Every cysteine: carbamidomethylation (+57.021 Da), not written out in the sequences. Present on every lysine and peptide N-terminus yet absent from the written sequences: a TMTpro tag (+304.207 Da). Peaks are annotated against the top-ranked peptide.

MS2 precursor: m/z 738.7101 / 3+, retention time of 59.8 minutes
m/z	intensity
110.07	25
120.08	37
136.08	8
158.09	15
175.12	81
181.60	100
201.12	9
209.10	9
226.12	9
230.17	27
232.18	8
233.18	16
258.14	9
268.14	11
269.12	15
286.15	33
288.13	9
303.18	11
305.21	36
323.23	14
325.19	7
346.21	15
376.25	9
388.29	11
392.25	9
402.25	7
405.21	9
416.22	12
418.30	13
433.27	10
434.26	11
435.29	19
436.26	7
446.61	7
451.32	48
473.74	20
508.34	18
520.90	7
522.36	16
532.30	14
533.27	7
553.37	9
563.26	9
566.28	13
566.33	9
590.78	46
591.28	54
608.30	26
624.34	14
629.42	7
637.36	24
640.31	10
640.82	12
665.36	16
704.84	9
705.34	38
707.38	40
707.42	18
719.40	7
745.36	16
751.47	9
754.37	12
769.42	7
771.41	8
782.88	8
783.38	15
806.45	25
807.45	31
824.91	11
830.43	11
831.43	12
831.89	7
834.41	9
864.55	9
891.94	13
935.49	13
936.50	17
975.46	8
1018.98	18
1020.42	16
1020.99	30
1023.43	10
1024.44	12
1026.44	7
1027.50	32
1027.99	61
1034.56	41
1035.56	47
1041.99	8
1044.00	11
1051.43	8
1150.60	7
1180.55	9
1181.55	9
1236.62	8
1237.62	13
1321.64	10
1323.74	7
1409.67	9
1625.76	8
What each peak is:
mz,ion
120.08,immonium F
158.09,y(1)-NH3
175.12,y(1)
258.14,VGT internal
286.15,y(2)-NH3
303.18,y(2)
305.21,tag ion
402.25,y(3)
405.21,VGTF internal
434.26,b(1)
533.27,b(6)++
590.78,b(7)++
591.28,b(7)++ isotope
640.31,b(8)++
640.82,b(8)++ isotope
704.84,b(9)++
707.38,y(6)
719.40,b(3)
754.37,b(10)++
782.88,b(11)++
783.38,b(11)++ isotope
806.45,y(7)
830.43,b(4)-NH3
935.49,y(8)
1034.56,y(9)
1035.56,y(9) isotope
1180.55,b(7)
1181.55,b(7) isotope
1236.62,y(11)
Matches:
- EREQMSDVEVGTFVQR, firm
Modified residues: only the fixed ones
Calculated monoisotopic mass: 2213.1071 Da
Error: +0.6 ppm
Matched intensity: 36%
Bonds covered: 12 of 15
Protein match: Enoyl-CoA hydratase domain-containing protein 2, mitochondrial (Echdc2, Q3TLP5)
Organism: Mus musculus
Order not fixed by the main ion series: R2-E3, Q4-M5, T12-F13

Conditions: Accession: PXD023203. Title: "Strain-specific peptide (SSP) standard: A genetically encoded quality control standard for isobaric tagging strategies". The sample derives from Mus musculus. Sample details: material: liver; mixed channels: liver from 8 mouse strains (129S1/SvImJ, A/J, C57BL/6J, CAST/EiJ, NOD/ShiLtJ, NZO/HlLtJ, PWK/PhJ, WSB/EiJ). Protease: trypsin. MS2 spectra: HCD, acquired on Orbitrap Eclipse.